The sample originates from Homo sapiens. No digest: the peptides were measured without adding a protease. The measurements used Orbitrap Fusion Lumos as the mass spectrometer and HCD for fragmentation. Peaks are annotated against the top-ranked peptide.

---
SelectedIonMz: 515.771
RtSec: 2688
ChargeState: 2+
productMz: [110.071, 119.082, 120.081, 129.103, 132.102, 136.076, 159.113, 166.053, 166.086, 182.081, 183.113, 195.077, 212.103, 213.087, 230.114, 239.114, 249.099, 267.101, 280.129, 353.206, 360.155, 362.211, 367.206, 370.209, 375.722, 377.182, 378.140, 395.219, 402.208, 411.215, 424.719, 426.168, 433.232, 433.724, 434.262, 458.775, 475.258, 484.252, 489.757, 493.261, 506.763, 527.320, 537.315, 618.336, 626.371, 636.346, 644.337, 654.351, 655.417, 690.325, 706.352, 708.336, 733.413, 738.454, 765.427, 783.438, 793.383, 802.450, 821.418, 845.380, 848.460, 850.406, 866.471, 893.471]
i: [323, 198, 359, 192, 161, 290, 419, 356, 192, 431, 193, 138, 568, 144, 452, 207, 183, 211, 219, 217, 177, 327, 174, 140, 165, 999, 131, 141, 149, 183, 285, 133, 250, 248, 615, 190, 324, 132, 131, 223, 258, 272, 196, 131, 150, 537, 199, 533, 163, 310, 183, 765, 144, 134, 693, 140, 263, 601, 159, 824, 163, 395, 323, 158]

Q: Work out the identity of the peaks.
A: 166.086 y1 | 280.129 y2 | 377.182 y3 | 893.471 y8 | 239.114 b2 | 367.206 b3 | 654.351 b6 | 433.232 b8²⁺ | 360.155 y3-NH3 | 636.346 b6-H2O | 424.719 b8-NH3²⁺ | 506.763 parent-H2O²⁺ | 110.071 imm(H) | 120.081 imm(F)

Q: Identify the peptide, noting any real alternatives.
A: HTKSSLPNF (95%)